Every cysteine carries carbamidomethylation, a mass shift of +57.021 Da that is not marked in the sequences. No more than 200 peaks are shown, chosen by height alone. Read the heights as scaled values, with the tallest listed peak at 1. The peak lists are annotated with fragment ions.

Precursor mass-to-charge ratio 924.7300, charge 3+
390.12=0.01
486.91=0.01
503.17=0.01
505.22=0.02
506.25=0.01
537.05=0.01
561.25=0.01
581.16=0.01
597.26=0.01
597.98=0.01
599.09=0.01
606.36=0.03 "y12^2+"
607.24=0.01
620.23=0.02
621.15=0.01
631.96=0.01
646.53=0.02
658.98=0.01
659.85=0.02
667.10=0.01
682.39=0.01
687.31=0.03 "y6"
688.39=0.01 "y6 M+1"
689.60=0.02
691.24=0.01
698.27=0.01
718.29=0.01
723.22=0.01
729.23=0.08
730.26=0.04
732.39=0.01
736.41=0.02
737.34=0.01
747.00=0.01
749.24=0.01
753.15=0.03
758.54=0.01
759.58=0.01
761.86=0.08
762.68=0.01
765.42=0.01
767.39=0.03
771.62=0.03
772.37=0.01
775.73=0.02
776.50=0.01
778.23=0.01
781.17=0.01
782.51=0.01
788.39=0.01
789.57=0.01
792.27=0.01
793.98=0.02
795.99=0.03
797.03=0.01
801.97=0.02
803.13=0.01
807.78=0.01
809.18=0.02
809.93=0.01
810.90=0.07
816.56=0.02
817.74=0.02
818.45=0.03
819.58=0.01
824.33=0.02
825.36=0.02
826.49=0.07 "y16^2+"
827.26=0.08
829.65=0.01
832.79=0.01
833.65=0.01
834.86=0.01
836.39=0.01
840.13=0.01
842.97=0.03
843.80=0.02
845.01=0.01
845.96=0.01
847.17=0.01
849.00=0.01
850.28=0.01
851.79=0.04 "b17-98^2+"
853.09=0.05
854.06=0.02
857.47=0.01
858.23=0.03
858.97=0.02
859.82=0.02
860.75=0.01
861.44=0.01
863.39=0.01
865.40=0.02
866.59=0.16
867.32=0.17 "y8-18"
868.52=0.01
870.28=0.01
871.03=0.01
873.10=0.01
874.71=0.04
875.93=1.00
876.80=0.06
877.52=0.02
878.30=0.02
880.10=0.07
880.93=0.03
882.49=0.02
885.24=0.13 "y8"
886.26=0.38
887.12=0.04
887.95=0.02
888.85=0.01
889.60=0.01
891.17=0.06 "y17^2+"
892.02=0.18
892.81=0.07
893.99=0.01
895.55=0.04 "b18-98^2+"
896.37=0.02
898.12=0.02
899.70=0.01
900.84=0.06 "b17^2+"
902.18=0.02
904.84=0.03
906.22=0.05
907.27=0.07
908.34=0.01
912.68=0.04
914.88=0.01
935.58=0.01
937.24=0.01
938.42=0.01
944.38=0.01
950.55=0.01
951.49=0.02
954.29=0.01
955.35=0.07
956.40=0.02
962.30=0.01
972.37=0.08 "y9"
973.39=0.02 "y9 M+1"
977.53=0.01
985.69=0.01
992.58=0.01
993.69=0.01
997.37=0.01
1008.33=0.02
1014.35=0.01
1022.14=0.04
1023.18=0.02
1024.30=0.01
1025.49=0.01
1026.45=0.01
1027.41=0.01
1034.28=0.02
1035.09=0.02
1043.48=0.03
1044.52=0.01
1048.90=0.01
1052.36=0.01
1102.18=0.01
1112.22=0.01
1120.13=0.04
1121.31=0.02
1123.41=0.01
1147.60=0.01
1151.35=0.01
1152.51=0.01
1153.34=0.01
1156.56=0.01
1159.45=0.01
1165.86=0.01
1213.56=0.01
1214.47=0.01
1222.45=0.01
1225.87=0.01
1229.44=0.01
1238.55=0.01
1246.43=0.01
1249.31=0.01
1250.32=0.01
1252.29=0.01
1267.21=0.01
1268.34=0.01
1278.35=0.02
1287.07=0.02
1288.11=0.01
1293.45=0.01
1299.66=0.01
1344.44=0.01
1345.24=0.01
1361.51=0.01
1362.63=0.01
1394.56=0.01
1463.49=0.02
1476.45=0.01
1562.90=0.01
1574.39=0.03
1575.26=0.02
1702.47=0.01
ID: AKPAAQS[Phospho]EEETATS[Phospho]PAASPTPQSAER [favoured]; else AKPAAQSEEET[Phospho]ATS[Phospho]PAASPTPQSAER [outside chance]; else AKPAAQS[Phospho]EEETAT[Phospho]SPAASPTPQSAER [outside chance]
Too few site-determining ions to place the modification firmly.
Protein: Eukaryotic translation initiation factor 3 subunit B (Eif3b, Q8JZQ9); Residues: 62-87; Taxon: Mus musculus

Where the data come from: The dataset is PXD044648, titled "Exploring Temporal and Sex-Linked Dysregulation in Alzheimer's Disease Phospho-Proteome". Biological source: Mus musculus. The sample: material: hippocampus; time: 9 months of age; extract: TiO2-enriched phosphopeptides. Protease: trypsin. Instrument used: LTQ Orbitrap Elite. Fragmentation used: CID. Fragment tolerance: 0.5 m/z.